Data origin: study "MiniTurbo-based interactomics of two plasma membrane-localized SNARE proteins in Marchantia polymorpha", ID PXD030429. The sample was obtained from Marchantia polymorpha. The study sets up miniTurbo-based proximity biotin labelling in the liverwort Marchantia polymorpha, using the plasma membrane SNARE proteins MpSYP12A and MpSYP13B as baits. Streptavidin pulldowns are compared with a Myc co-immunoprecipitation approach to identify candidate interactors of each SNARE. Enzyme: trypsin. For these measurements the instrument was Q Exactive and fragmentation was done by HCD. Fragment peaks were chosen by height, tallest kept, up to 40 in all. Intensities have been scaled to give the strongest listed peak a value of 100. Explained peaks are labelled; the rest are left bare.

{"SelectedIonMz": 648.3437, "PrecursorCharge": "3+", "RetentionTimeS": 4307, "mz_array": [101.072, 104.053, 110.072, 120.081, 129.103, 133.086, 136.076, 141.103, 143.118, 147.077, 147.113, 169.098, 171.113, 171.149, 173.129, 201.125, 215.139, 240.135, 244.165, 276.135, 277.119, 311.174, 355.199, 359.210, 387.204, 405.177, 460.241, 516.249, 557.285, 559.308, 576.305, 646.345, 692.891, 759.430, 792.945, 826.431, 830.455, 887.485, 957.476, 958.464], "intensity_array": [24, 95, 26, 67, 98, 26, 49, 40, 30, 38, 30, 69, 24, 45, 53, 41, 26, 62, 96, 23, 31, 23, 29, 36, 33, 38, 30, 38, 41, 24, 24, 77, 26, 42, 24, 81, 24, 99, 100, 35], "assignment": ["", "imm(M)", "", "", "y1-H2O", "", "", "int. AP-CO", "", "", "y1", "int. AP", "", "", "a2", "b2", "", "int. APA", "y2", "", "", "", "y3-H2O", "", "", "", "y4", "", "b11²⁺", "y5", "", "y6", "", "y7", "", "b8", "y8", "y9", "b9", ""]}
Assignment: SIEKEAPAMVGALSVSEPK
Confidence: almost certain, 99%
Error: +0.6 ppm
Cleavages seen: 11 of 18
Measured neutral mass: 1942.009 Da
Order taken from the database: S1-I2, E3-A8, S16-E17